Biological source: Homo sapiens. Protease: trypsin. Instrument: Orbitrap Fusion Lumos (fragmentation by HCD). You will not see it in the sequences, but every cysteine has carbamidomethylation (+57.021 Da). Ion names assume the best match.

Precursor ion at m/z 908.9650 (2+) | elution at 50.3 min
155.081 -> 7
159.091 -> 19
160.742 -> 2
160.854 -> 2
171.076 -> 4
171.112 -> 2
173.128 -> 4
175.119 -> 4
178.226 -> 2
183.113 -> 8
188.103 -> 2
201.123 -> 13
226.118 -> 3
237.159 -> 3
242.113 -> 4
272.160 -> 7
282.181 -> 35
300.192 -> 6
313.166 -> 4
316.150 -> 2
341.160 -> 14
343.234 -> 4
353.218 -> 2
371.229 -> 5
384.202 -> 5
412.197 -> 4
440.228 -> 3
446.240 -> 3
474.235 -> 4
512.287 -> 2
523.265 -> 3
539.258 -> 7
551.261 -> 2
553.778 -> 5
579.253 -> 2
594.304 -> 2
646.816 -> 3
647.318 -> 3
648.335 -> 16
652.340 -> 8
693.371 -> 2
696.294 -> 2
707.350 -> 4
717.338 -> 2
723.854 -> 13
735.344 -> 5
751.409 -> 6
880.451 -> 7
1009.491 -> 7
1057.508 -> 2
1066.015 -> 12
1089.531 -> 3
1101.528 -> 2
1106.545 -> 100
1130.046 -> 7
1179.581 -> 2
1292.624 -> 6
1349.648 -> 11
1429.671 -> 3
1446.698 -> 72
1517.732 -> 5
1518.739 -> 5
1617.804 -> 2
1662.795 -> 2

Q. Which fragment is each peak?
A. 175.119 is y1 | 539.258 is y5 | 652.340 is y6 | 751.409 is y7 | 880.451 is y8 | 1009.491 is y9 | 1106.545 is y10 | 553.778 is y10^2 | 1292.624 is y11 | 646.816 is y11^2 | 1349.648 is y12 | 1446.698 is y13 | 723.854 is y13^2 | 1517.732 is y14 | 201.123 is b2 | 300.192 is b3 | 371.229 is b4 | 1429.671 is y13-17 | 183.113 is b2-18 | 282.181 is b3-18 | 353.218 is b4-18 | 693.371 is b7-18 | 173.128 is a2 | 343.234 is a4 | 155.081 is internal-PG | 171.112 is internal-VA | 226.118 is internal-APG | 272.160 is internal-TVA | 341.160 is internal-PGW | 412.197 is internal-APGW | 696.294 is internal-PGWPEE | 159.091 is Imm-W | 647.318 is y11^2 M+1 | 1518.739 is y14 M+1

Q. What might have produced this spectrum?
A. VTVAPGWPEEVLGSGYR
Confidence: very strong, 99%

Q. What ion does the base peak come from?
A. The ion observed at m/z 1106.545 is y10. It represents the last 10 residues (PEEVLGSGYR), charge 1+.

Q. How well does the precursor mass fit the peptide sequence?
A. Error in ppm: -0.1 (calculated m/z 908.9651).

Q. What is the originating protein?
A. Protein FAM151A (FAM151A, Q8WW52), residues 474 to 490.